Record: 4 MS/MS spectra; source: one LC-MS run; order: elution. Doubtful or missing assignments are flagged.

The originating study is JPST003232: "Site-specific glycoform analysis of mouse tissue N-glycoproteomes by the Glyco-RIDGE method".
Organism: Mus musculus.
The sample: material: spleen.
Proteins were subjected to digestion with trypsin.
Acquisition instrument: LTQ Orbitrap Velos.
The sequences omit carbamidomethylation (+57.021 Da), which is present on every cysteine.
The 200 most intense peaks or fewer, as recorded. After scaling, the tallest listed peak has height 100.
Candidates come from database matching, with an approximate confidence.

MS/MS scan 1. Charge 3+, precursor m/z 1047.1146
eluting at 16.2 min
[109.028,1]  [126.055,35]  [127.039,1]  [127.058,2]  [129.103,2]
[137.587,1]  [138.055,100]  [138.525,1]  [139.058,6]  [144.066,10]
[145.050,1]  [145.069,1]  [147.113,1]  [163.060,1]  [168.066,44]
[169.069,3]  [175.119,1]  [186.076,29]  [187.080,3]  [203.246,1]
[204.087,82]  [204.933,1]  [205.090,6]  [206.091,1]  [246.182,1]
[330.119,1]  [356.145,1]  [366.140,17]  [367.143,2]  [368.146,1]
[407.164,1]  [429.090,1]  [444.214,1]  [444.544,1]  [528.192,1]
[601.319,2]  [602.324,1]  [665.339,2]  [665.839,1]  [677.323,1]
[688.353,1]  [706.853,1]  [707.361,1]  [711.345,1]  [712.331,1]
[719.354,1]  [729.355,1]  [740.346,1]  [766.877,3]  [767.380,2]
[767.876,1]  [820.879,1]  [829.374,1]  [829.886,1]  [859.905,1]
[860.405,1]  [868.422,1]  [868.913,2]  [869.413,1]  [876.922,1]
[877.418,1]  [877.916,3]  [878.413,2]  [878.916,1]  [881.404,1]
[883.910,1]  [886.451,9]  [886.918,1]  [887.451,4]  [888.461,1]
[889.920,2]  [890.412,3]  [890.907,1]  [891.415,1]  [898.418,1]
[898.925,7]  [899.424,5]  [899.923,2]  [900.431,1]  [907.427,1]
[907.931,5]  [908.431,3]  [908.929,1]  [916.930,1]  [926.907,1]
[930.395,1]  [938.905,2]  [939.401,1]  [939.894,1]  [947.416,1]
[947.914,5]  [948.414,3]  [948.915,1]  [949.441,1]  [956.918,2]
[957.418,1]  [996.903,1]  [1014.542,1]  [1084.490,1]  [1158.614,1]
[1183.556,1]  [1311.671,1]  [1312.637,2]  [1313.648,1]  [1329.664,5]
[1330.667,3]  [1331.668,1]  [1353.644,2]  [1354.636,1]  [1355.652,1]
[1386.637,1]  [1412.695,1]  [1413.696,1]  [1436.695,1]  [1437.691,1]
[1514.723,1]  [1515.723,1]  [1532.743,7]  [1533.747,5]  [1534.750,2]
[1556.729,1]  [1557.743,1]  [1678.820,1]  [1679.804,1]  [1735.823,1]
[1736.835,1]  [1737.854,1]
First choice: no peptide assigned

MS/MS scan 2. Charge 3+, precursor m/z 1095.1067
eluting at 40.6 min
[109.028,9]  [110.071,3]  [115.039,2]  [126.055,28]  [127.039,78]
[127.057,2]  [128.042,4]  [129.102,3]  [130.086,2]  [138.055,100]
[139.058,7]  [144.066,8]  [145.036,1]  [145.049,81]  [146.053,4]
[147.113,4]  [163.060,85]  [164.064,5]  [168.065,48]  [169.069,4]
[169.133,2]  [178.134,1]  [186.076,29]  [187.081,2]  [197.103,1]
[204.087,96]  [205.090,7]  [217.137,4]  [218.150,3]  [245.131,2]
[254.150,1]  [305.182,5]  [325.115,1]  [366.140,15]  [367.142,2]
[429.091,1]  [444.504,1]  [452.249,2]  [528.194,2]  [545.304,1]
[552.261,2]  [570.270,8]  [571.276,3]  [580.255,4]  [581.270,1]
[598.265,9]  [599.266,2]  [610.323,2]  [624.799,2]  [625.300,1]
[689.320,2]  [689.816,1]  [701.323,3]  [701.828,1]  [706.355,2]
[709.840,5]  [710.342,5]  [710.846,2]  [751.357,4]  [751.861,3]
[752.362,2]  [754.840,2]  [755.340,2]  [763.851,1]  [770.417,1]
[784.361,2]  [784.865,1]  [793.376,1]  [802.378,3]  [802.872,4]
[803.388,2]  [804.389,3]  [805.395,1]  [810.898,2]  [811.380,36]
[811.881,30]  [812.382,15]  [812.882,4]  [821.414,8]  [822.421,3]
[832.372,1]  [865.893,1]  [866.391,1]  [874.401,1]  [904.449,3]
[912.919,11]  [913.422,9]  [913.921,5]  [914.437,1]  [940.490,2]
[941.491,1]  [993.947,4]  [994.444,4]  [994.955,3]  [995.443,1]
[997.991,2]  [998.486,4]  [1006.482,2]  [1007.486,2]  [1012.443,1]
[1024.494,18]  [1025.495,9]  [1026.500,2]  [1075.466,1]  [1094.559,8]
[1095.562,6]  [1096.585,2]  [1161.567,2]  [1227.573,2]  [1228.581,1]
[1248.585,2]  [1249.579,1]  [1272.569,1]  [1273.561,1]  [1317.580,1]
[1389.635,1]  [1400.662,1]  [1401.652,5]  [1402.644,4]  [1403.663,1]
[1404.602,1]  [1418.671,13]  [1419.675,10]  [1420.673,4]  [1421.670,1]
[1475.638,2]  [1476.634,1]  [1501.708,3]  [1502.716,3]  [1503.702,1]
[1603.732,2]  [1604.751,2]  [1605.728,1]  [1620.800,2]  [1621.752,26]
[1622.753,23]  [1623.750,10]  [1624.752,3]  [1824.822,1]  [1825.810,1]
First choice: IMESHPN(HexNAc2Hex9)GTFSAK
P(correct): 0.90
Intensity explained: 57%
Bonds covered: 7 of 12
Peaks accounted for: 147.113 [y1]; 218.150 [y2]; 305.182 [y3]; 452.249 [y4]; 610.323 [y6]; 821.414 [y8]; 245.131 [b2]; 598.265 [b5]; 1272.569 [b12]; 129.102 [y1-H2O]; 130.086 [y1-NH3]; 706.355 [y7-H2O]; 804.389 [y8-NH3]; 580.255 [b5-H2O]; 217.137 [a2]; 570.270 [a5]; 138.055 [oxonium HexNAc fragment]; 144.066 [oxonium HexNAc fragment]; 168.065 [oxonium HexNAc-2H2O]; 186.076 [oxonium HexNAc-H2O]; 204.087 [oxonium HexNAc]; 366.140 [oxonium HexHexNAc]; 528.194 [oxonium Hex2HexNAc]; 709.840 [Y0 2+]; 811.380 [Y1 2+]; 912.919 [Y2 2+]; 993.947 [Y3 2+]; 1418.671 [Y0]; 1621.752 [Y1]; 1824.822 [Y2]; 110.071 [Imm-H]; 139.058 [oxonium HexNAc fragment M+1]; 169.069 [oxonium HexNAc-2H2O M+1]; 187.081 [oxonium HexNAc-H2O M+1]; 205.090 [oxonium HexNAc M+1]; 367.142 [oxonium HexHexNAc M+1]; 571.276 [a5 M+1]; 599.266 [b5 M+1]; 710.342 [Y0 2+ M+1]; 710.846 [Y0 2+ M+2]; 805.395 [y8-NH3 M+1]; 811.881 [Y1 2+ M+1]; 812.382 [Y1 2+ M+2]; 812.882 [Y1 2+ M+3]; 822.421 [y8 M+1]; 913.422 [Y2 2+ M+1]; 913.921 [Y2 2+ M+2]; 994.444 [Y3 2+ M+1]; 1273.561 [b12 M+1]; 1419.675 [Y0 M+1]; 1420.673 [Y0 M+2]; 1421.670 [Y0 M+3]; 1622.753 [Y1 M+1]; 1623.750 [Y1 M+2]; 1624.752 [Y1 M+3]; 1825.810 [Y2 M+1]

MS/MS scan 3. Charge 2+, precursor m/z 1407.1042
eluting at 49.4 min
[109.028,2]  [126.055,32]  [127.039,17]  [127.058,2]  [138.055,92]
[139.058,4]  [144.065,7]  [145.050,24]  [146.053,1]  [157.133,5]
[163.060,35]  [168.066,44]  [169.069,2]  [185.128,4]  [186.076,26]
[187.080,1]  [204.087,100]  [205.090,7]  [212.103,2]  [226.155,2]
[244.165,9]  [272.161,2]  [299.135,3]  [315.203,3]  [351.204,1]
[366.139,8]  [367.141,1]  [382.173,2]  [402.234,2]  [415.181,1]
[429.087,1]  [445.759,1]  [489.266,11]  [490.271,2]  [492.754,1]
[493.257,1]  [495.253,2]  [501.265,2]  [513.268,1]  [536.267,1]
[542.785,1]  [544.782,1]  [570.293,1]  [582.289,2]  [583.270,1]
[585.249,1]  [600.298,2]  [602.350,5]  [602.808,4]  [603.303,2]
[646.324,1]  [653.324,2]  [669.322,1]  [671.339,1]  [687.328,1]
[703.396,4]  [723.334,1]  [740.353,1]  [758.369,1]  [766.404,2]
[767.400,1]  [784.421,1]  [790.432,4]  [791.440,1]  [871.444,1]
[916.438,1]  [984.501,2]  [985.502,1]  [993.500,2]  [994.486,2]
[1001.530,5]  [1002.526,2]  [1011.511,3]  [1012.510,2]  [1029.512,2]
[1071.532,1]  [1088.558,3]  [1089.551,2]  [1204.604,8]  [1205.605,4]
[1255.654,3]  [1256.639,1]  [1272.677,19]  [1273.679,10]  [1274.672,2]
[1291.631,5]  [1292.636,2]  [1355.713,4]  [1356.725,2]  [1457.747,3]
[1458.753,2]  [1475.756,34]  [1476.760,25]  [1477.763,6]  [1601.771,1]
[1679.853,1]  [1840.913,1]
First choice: ALSPN(HexNAc2Hex7)STISSAPK
P(correct): 0.90
Intensity explained: 73%
Bonds covered: 9 of 12
Peaks accounted for: 244.165 [y2]; 315.203 [y3]; 402.234 [y4]; 489.266 [y5]; 602.350 [y6]; 703.396 [y7]; 790.432 [y8]; 1001.530 [y10]; 501.265 [y10 2+]; 1088.558 [y11]; 544.782 [y11 2+]; 185.128 [b2]; 272.161 [b3]; 570.293 [b6]; 671.339 [b7]; 784.421 [b8]; 871.444 [b9]; 1029.512 [b11]; 226.155 [y2-H2O]; 984.501 [y10-NH3]; 492.754 [y10-NH3 2+]; 1071.532 [y11-NH3]; 536.267 [y11-NH3 2+]; 351.204 [b4-H2O]; 653.324 [b7-H2O]; 766.404 [b8-H2O]; 1011.511 [b11-H2O]; 157.133 [a2]; 138.055 [oxonium HexNAc fragment]; 144.065 [oxonium HexNAc fragment]; 168.066 [oxonium HexNAc-2H2O]; 186.076 [oxonium HexNAc-H2O]; 204.087 [oxonium HexNAc]; 366.139 [oxonium HexHexNAc]; 1272.677 [Y0]; 1475.756 [Y1]; 212.103 [int(PN)]; 299.135 [int(SPN)]; 513.268 [int(PNSTI)]; 600.298 [int(PNSTIS)]; 139.058 [oxonium HexNAc fragment M+1]; 169.069 [oxonium HexNAc-2H2O M+1]; 187.080 [oxonium HexNAc-H2O M+1]; 205.090 [oxonium HexNAc M+1]; 367.141 [oxonium HexHexNAc M+1]; 490.271 [y5 M+1]; 493.257 [y10-NH3 2+ M+1]; 791.440 [y8 M+1]; 985.502 [y10-NH3 M+1]; 1002.526 [y10 M+1]; 1012.510 [b11-H2O M+1]; 1089.551 [y11 M+1]; 1273.679 [Y0 M+1]; 1274.672 [Y0 M+2]; 1476.760 [Y1 M+1]; 1477.763 [Y1 M+2]

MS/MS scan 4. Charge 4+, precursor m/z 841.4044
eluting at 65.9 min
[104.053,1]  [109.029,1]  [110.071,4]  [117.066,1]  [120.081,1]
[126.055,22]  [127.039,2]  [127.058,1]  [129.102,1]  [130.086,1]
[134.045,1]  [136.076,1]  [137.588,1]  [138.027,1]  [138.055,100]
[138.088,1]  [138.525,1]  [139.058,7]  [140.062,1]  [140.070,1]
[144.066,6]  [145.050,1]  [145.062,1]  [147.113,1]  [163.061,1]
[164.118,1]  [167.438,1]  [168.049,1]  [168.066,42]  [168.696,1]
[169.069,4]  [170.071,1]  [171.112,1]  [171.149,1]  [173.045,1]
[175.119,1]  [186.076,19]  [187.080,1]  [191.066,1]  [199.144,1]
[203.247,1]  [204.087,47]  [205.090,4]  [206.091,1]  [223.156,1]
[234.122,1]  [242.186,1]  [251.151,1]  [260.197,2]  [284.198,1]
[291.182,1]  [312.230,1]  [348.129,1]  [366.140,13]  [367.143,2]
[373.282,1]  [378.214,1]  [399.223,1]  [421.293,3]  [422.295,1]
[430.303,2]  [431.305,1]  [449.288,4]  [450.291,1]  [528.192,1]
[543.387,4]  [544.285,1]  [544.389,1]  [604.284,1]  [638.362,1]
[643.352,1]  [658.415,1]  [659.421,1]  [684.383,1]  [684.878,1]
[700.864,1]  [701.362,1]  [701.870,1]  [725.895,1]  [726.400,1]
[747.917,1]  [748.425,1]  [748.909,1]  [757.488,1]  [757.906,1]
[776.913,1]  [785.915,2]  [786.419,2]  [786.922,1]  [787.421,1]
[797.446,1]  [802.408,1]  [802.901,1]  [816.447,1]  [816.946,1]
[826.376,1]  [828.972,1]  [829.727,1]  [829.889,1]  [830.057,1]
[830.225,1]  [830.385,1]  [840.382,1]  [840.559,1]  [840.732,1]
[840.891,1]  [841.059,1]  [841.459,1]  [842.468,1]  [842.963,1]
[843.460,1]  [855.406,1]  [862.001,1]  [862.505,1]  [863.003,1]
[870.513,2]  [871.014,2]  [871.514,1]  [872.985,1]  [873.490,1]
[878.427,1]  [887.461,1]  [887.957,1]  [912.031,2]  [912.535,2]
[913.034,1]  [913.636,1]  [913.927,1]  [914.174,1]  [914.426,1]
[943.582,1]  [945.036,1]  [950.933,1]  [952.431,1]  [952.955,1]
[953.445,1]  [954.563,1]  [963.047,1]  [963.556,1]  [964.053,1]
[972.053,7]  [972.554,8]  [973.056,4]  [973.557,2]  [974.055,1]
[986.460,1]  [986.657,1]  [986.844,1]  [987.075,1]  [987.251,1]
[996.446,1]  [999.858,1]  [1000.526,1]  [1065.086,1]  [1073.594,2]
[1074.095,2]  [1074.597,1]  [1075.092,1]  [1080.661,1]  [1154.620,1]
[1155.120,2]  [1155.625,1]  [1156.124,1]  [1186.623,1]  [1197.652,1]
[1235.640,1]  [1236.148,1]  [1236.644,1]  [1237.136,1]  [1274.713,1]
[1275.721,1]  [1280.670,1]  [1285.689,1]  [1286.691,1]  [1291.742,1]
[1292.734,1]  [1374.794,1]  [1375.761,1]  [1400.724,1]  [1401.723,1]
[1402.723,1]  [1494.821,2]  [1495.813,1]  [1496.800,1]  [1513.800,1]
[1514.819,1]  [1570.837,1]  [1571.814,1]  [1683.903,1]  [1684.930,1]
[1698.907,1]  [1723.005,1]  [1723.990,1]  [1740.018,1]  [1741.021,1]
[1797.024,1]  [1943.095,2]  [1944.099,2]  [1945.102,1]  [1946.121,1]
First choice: VVLHPN(HexNAc4Hex5)HSVVDIGLIK
P(correct): 0.90
Intensity explained: 76%
Bonds covered: 7 of 15
Peaks accounted for: 147.113 [y1]; 260.197 [y2]; 430.303 [y4]; 543.387 [y5]; 658.415 [y6]; 199.144 [b2]; 449.288 [b4]; 129.102 [y1-H2O]; 242.186 [y2-H2O]; 421.293 [a4]; 138.055 [oxonium HexNAc fragment]; 144.066 [oxonium HexNAc fragment]; 168.066 [oxonium HexNAc-2H2O]; 186.076 [oxonium HexNAc-H2O]; 204.087 [oxonium HexNAc]; 366.140 [oxonium HexHexNAc]; 870.513 [Y0 2+]; 972.053 [Y1 2+]; 1073.594 [Y2 2+]; 1154.620 [Y3 2+]; 1943.095 [Y1]; 171.112 [int(IG)]; 223.156 [int(LH-CO)]; 251.151 [int(LH)]; 284.198 [int(IGL)]; 399.223 [int(DIGL)]; 110.071 [Imm-H]; 139.058 [oxonium HexNAc fragment M+1]; 140.062 [oxonium HexNAc fragment M+2]; 169.069 [oxonium HexNAc-2H2O M+1]; 170.071 [oxonium HexNAc-2H2O M+2]; 187.080 [oxonium HexNAc-H2O M+1]; 205.090 [oxonium HexNAc M+1]; 367.143 [oxonium HexHexNAc M+1]; 422.295 [a4 M+1]; 431.305 [y4 M+1]; 450.291 [b4 M+1]; 544.389 [y5 M+1]; 659.421 [y6 M+1]; 871.014 [Y0 2+ M+1]; 871.514 [Y0 2+ M+2]; 972.554 [Y1 2+ M+1]; 973.056 [Y1 2+ M+2]; 973.557 [Y1 2+ M+3]; 1074.095 [Y2 2+ M+1]; 1074.597 [Y2 2+ M+2]; 1075.092 [Y2 2+ M+3]; 1155.120 [Y3 2+ M+1]; 1155.625 [Y3 2+ M+2]; 1156.124 [Y3 2+ M+3]; 1944.099 [Y1 M+1]; 1945.102 [Y1 M+2]; 1946.121 [Y1 M+3]